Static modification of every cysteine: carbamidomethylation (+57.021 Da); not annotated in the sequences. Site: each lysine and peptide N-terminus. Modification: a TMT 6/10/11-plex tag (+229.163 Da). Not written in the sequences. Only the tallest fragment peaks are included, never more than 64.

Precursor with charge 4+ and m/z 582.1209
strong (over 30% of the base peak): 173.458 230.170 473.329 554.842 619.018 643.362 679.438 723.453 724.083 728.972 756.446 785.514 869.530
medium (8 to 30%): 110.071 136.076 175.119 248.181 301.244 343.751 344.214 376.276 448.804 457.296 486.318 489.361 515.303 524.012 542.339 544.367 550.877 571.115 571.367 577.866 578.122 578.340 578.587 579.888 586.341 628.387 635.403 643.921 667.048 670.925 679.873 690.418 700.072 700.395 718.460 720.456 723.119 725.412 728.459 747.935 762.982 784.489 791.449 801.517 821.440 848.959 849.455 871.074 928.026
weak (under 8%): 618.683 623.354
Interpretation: NLEGIIVAQKPATKR
Match confidence: very high
Other contenders: none close
Precursor mass error: +1.4 ppm
Explained intensity: 42%
Bonds covered: 11 of 14
Species: Homo sapiens
Precursor neutral mass: 2324.454 Da
Annotated peaks:
m/z 728.972: y(9)(2+)
m/z 756.446: b(5)
m/z 679.438: y(8)(2+)
m/z 643.362: b(4)
m/z 230.170: intact tag
m/z 785.514: y(10)(2+)
m/z 869.530: b(6)
m/z 643.921: y(7)(2+)
m/z 524.012: y(10)(3+)
m/z 486.318: y(9)(3+)
m/z 801.517: y(5)
m/z 586.341: b(3)
m/z 577.866: precursor-17(4+)
m/z 670.925: y(8)-17(2+)
m/z 175.119: y(1)
m/z 457.296: b(2)
m/z 579.888: y(6)(2+)
m/z 720.456: y(9)-17(2+)
m/z 762.982: b(10)(2+)
m/z 344.214: b(1)
m/z 635.403: y(7)-17(2+)
m/z 784.489: y(5)-17

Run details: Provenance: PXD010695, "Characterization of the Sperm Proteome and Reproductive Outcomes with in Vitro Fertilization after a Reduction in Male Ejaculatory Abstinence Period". Sample source (organism): Homo sapiens. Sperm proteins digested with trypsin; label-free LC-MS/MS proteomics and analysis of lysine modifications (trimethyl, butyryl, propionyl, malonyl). Sample details: material: sperm from semen; clinical group: normal. Enzyme used for proteolysis: trypsin. Data were collected with HCD fragmentation on Orbitrap Fusion.